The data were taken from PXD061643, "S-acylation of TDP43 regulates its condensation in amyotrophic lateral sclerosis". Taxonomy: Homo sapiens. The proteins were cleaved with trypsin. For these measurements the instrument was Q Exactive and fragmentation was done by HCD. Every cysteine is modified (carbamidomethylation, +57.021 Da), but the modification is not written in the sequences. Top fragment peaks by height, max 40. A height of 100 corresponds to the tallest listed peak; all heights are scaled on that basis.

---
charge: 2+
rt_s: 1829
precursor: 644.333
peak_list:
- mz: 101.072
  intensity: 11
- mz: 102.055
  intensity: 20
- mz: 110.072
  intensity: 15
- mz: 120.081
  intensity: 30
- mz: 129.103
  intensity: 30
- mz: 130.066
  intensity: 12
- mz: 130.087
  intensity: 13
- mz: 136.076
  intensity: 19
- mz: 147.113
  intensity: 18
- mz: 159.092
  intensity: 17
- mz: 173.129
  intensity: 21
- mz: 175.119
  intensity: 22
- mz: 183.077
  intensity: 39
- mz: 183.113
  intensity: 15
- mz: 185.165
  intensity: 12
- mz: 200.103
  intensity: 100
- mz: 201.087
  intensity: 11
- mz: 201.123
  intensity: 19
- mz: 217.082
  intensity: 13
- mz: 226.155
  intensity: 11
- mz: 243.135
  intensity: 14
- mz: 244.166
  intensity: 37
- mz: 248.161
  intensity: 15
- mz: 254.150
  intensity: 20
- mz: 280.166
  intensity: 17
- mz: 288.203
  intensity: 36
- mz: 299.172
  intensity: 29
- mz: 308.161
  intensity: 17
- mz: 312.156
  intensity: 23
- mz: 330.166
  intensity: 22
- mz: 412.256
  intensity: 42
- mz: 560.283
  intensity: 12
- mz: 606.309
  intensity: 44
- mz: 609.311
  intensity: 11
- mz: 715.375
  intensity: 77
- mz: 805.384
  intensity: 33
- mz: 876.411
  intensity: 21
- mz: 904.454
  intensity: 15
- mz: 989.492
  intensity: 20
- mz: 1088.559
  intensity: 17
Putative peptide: AQVIFDSDPAPK
Confidence: 0.99
Share of listed intensity explained: 43%; Cleavages seen: 6 of 11; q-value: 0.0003; Protein's organism: Homo sapiens; Neutral mass: 1286.651 Da; Specificity: one end was not made by the enzyme
Fragment annotation: 200.103 = b(2), 412.256 = b(4), 183.077 = b(2)-NH3, 244.166 = y(2), 120.081 = imm(F), 129.103 = y(1)-H2O, 299.172 = b(3), 876.411 = b(8), 989.492 = y(9), 147.113 = y(1), 1088.559 = y(10), 130.087 = y(1)-NH3, 101.072 = imm(Q), 226.155 = y(2)-H2O